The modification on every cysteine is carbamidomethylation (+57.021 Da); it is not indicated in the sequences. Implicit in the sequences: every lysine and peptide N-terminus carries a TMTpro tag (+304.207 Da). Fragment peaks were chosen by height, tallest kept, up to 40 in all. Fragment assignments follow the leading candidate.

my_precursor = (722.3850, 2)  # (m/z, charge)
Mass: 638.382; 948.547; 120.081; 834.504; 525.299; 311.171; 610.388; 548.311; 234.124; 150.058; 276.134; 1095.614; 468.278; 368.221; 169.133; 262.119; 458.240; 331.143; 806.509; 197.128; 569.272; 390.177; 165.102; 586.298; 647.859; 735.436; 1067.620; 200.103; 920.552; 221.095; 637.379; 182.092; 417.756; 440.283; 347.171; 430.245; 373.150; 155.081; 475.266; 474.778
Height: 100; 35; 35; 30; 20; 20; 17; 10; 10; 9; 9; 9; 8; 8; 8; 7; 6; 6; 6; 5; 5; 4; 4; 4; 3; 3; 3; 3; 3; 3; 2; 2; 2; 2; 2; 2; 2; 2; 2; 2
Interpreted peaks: y1+ +M = 150.06, y2+ +A = 221.10, b1+ +Y = 468.28, b2+ +G = 525.30, b3+ +L = 638.38, b4+ +P = 735.44, b5+ +V = 834.50, b6+ +N = 948.55, b7+ +F = 1095.61, y3-H2O+ = 331.14, a1+ = 440.28, a3+ = 610.39, a5+ = 806.51, a6+ = 920.55, a7+ = 1067.62, int(PV-CO) = 169.13, int(PV) = 197.13, int(QA) = 200.10, int(NF-CO) = 234.12, int(NF) = 262.12, int(FQ) = 276.13, int(PVN) = 311.17, int(FQA) = 347.17, int(NFQ) = 390.18, int(PVNF) = 458.24, int(PVNFQ) = 586.30, Imm-F = 120.08
Likeliest peptide: YGLPVNFQAM - confident, 99%
Chemical formula: C61[13C]7H103N13[15N]2O17S
Monoisotopic mass: 1442.7553 Da
Precursor mass error: +0.1 ppm
Intensity explained: 89%
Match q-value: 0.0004
Species: Mus musculus
Neutral mass: 1442.755 Da
Specificity: one end was not made by the enzyme
Order not shown by the fragments: none

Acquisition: The sample was prepared from Mus musculus. Recorded for this sample: extract: streptavidin-enriched biotinylated proteins; fraction: fraction 9. The protease here was trypsin. Fragmentation method: HCD.